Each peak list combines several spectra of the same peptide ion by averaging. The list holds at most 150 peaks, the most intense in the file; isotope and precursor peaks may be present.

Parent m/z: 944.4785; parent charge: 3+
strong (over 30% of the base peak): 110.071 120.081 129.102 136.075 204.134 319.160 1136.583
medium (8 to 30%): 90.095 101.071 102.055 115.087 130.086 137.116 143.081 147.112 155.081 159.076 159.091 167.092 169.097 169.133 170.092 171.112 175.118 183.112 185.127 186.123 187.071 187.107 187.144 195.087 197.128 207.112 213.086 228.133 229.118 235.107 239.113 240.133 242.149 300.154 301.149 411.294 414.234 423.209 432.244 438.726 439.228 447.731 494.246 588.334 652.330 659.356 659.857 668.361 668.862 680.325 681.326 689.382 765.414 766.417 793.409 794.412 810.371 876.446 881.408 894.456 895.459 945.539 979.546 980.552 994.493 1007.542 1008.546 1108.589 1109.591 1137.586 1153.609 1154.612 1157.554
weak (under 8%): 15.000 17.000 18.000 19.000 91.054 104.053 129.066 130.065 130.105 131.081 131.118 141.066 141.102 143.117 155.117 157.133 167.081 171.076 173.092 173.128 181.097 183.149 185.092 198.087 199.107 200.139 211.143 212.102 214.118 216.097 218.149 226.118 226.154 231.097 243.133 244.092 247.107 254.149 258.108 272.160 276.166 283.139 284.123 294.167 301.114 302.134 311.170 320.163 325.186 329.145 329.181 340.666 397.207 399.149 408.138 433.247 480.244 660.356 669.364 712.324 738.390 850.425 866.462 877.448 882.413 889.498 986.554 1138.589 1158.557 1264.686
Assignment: RHEAWITLEKAYEDAETVTGVIN(+0.98)GK
Probability correct: 0.99
Formula: C125H195N33O42; Monoisotopic mass: 2830.4137 Da; Intensity explained: 62%; Bond coverage: 17 of 24; Protein: Small ribosomal subunit protein bS1 (rpsA, P0AG67)
Assigned peaks: Imm-E 102.055 | Imm-H 110.071 | y1-H2O 129.102 | y1-NH3 130.086 | y1-H2O isotope 130.105 | internal-TG-CO 131.081 | Imm-Y 136.075 | internal-TG-H2O 141.066 | y1 147.112 | internal-TG 159.076 | Imm-W 159.091 | y2-H2O 186.123 | internal-DA 187.071 | y2-NH3 187.107 | internal-KA 200.139 | y2 204.134 | internal-AY-CO 207.112 | internal-ET-H2O 213.086 | internal-IN(+0.98) 229.118 | internal-ET 231.097 | internal-AY 235.107 | b4-NH3²⁺ 239.113 | internal-LE 243.133 | b2 294.167 | y3-H2O 301.149 | y3-NH3 302.134 | internal-EKA-H2O 311.170 | y3 319.160 | y3 isotope 320.163 | internal-EKA 329.181 | b5²⁺ 340.666 | b6²⁺ 397.207 | internal-YED 408.138 | y4-H2O 414.234 | b3 423.209 | y4 432.244 | y4 isotope 433.247 | b7-H2O²⁺ 438.726 | b7-H2O²⁺ isotope 439.228 | b7²⁺ 447.731 | b4 494.246 | y6 588.334 | a5 652.330 | b11-H2O²⁺ 659.356 | b11-H2O²⁺ isotope 659.857 | b11-H2O²⁺ 2nd isotope 660.356 | b11²⁺ 668.361 | b11²⁺ isotope 668.862 | b11²⁺ 2nd isotope 669.364 | b5 680.325 | b5 isotope 681.326 | y7 689.382 | a6 765.414 | a6 isotope 766.417 | b6 793.409 | b6 isotope 794.412 | a7 866.462 | b7-H2O 876.446 | b7-H2O isotope 877.448 | y9 889.498 | b7 894.456 | b7 isotope 895.459 | a8 979.546 | a8 isotope 980.552 | b8 1007.542 | b8 isotope 1008.546 | a9 1108.589 | a9 isotope 1109.591 | b9 1136.583 | b9 isotope 1137.586 | b9 2nd isotope 1138.589 | b10 1264.686

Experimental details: Material from Escherichia coli was analysed. The technique used to fragment the peptides was HCD.